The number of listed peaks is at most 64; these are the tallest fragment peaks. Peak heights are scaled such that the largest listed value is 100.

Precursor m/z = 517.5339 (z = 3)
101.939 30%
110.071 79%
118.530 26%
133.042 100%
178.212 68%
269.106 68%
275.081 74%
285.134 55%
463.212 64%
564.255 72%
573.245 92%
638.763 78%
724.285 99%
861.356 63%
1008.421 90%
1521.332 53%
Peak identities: {"y3": 463.21, "y4": 564.26, "y5": 724.29, "y6": 861.36, "y7": 1008.42, "y8++": 573.25, "y9++": 638.76, "b3": 275.08, "MH internal": 269.11, "HF internal": 285.13, "imm(H)": 110.07, "imm(C(cam))": 133.04}
Plausible peptides: {"GGC(+57.02)MHFHC(+57.02)TQC(+57.02)R": "99%"}
Modifications: carbamidomethylation on C3, carbamidomethylation on C8 and carbamidomethylation on C11
Monoisotopic mass: 1549.5795 Da
Mass error: +0.2 ppm
Intensity explained: 84%
Backbone bonds with an ion: 7 of 11
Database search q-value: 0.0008

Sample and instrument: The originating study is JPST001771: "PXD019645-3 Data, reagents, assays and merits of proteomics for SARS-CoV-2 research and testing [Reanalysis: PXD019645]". The protein sample was treated with trypsin for digestion. The spectra were recorded on Orbitrap Fusion Lumos.